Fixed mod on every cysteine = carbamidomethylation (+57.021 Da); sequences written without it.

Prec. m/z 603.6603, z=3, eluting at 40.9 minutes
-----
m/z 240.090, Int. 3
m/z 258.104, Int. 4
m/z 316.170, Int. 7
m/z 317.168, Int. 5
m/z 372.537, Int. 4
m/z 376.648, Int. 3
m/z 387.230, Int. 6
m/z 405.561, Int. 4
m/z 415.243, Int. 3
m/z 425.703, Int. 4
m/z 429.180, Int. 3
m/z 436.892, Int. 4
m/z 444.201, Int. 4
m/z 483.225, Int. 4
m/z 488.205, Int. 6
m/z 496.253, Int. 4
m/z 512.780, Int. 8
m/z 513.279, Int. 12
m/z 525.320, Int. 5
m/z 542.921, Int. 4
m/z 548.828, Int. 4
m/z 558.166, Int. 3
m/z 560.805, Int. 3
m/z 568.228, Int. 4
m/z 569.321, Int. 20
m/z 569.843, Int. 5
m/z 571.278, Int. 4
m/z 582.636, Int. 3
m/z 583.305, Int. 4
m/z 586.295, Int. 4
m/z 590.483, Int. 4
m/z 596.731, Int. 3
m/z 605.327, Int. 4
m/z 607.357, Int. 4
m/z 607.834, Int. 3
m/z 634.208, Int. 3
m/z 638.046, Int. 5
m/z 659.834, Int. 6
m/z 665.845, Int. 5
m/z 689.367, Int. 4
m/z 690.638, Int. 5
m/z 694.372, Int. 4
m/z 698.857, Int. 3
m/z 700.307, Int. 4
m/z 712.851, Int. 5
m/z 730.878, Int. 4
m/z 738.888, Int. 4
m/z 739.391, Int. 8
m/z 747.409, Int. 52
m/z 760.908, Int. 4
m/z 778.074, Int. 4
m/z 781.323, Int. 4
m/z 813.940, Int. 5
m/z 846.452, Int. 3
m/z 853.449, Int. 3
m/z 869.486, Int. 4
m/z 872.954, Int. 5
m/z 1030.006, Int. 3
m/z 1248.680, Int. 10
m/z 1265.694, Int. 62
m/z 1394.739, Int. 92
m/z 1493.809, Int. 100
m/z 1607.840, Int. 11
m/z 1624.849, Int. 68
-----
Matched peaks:
  1493.809 y13
  1394.739 y12
  1624.849 y14
  1265.694 y11
  747.409 y13 2+
  569.321 y10 2+
  1607.840 y14-NH3
  1248.680 y11-NH3
  512.780 y9 2+
  316.170 b3
  525.320 y4
  689.367 y12-NH3 2+
  738.888 y13-NH3 2+
  760.908 b14-NH3 2+
  258.104 internal EQ
  869.486 y15 2+
  607.357 y5-NH3
  560.805 y10-NH3 2+
  415.243 b4
Match: ALMVEQLNNTAVPRPR
Est. probability: 99%
Modifications: none
Calculated mass: 1807.9727 Da
Mass error: -7.5 ppm
Cleavages seen: 8 of 15
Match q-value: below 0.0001
Observed mass: 1807.959 Da

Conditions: Protease used: trypsin.